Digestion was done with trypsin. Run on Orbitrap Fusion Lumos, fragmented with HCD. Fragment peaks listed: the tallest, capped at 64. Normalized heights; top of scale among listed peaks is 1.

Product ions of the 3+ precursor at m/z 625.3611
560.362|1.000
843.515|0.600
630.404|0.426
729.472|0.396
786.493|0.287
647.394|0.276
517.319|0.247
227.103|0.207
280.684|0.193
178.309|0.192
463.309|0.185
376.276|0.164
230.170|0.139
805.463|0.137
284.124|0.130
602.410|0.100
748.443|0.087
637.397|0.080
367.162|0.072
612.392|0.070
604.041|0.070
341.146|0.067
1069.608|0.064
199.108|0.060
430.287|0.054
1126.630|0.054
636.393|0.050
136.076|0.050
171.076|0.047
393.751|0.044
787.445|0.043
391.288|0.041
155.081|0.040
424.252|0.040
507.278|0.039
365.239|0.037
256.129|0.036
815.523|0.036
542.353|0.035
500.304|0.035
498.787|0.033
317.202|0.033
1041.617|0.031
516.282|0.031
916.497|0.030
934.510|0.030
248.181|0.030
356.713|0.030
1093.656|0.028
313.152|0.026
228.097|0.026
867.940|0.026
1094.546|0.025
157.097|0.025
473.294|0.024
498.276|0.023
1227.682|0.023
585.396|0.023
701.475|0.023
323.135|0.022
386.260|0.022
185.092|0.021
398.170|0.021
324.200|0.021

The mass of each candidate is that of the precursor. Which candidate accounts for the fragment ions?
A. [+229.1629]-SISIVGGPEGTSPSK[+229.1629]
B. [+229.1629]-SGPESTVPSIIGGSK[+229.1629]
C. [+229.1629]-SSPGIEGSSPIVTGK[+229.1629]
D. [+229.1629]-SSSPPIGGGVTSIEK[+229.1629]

Answer A: [+229.1629]-SISIVGGPEGTSPSK[+229.1629]. Counting the matched b and y ions gives 20 for A, 3 for B, 2 for C and 2 for D.

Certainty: 0.99
Peak assignments: y1+ +K[+229.1629] (376.276) | y2+ +S (463.309) | y3+ +P (560.362) | y3++ (280.684) | y4+ +S (647.394) | y4++ (324.200) | y5+ +T (748.443) | y6+ +G (805.463) | y7+ +E (934.510) | y8++ +P (516.282) | b1+ +[+229.1629]-S (317.202) | b2+ +I (430.287) | b3+ +S (517.319) | b4+ +I (630.404) | b5+ +V (729.472) | b6+ +G (786.493) | b7+ +G (843.515) | b9+ +PE (1069.608) | b10+ +G (1126.630) | b11+ +T (1227.682) | y3-H2O+ (542.353) | y6-H2O+ (787.445) | y7-H2O+ (916.497) | y8-H2O++ (507.278) | b4-H2O+ (612.392) | a4+ (602.410) | a5+ (701.475) | a7+ (815.523) | a9+ (1041.617) | GP internal (155.081) | VG internal (157.097) | SP internal (185.092) | PE-CO internal (199.108) | PE internal (227.103) | GPE internal (284.124) | GGPE internal (341.146) | cleaved tag (230.170)